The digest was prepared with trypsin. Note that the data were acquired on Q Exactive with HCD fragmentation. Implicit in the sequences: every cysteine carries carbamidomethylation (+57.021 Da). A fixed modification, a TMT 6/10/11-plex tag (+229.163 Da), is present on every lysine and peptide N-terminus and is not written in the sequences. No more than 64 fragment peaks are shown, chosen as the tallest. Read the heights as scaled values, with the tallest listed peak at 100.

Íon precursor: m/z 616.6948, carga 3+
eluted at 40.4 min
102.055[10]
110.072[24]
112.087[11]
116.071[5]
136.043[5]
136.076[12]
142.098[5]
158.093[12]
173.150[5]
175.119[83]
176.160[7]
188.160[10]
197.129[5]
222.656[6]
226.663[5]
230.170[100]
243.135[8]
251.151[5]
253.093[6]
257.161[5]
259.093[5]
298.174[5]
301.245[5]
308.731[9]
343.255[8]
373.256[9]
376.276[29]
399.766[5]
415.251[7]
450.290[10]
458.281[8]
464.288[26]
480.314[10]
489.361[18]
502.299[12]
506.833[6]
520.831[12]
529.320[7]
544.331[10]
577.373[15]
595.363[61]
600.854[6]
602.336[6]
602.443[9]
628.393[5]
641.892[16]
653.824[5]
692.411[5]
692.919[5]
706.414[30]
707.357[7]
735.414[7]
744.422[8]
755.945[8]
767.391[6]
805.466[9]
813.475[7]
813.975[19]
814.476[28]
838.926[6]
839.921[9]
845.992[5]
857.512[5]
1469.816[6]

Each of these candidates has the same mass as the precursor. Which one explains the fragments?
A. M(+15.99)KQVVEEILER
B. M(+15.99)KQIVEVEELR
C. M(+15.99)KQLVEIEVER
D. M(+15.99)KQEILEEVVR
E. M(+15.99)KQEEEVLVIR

Chosen: D (M(+15.99)KQEILEEVVR). Matching the b and y ions to the spectrum gives 2 for A, 1 for B, 1 for C, 5 for D and 2 for E.

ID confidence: near certain, 99%
Identified fragments: 102.055 [immonium E], 112.087 [immonium R-NH3], 158.093 [y1-NH3], 175.119 [y1], 230.170 [intact tag], 257.161 [y2-NH3], 373.256 [y3], 502.299 [y4], 595.363 [precursor-CH4SO³⁺], 600.854 [b6-NH3²⁺], 744.422 [y6], 857.512 [y7]